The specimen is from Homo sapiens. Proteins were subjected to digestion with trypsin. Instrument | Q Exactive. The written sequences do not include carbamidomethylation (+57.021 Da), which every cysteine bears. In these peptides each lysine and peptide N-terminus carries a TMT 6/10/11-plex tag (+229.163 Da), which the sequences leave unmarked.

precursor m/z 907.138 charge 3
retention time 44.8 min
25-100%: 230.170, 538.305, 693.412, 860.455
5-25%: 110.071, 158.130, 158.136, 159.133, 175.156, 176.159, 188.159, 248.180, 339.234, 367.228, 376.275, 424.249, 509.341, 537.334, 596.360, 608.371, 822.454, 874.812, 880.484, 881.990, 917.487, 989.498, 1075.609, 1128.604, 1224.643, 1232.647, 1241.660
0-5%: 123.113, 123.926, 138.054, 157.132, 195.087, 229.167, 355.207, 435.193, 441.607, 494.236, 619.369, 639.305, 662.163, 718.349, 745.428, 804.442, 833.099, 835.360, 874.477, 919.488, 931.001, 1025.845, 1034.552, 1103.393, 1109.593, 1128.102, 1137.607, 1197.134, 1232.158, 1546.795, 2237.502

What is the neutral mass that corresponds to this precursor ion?
Neutral mass = 3 × (m/z − 1.00728) = 2718.392 Da.

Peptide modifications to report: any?
Yes (phosphorylation on S10).

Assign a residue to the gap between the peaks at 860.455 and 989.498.
The residue matching the gap of 129.043 is glutamate (E), residue mass 129.043.

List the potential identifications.
HGLAHDEMKS[+79.9663]PREPGYK
How sure: near certain

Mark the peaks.
230.17 = tag ion | 693.41 = y4 | 860.46 = b6 | 538.31 = y7^2+ | 537.33 = b3 | 367.23 = b1 | 424.25 = b2 | 509.34 = a3 | 608.37 = b4 | 376.28 = y1 | 339.23 = a1 | 822.45 = y5 | 110.07 = immonium H | 1075.61 = y7 | 989.50 = b7 | 596.36 = y3 | 804.44 = y5-H2O | 874.48 = prec-H3PO4^3+ | 745.43 = b5 | 1128.10 = y16-H3PO4^2+

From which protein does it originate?
Thyroid hormone receptor-associated protein 3 (THRAP3, Q9Y2W1), residues 689 to 705.

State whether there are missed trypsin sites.
The sequence shows 2: after K9 and R12.